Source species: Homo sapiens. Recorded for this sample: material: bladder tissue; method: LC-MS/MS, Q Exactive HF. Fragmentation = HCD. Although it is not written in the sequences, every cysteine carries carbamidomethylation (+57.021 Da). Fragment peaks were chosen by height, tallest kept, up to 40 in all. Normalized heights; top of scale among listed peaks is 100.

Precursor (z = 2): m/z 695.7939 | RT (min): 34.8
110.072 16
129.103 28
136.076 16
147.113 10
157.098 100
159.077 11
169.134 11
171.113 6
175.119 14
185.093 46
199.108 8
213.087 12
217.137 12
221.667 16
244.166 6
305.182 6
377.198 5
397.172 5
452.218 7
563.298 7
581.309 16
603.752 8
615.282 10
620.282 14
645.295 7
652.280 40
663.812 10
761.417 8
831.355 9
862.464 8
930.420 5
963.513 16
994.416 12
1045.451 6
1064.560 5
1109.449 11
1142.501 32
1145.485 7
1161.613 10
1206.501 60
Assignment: SPPDYSEYM[+15.9949]TGK 99%
Modifications: oxidation on M9
Chemical formula: C60H87N13O23S
Source protein: Transcriptional repressor protein YY1 (YY1, P25490)
Position in protein: 247-258
Taxon: Homo sapiens
Measured neutral mass: 1389.573 Da
Order not shown by the fragments: S6-E7, T10-G11
Labelled peaks:
y1-H2O	129.103
imm Y	136.076
y1	147.113
a2	157.098
internal-TG	159.077
b2	185.093
internal-PD	213.087
y3	305.182
b4	397.172
y4	452.218
y10++	603.752
y5	615.282
y11-CH4SO++	620.282
y11++	652.280
y7	831.355
y8-CH4SO	930.420
y8	994.416
y9-CH4SO	1045.451
y9	1109.449
y10-CH4SO	1142.501
y10	1206.501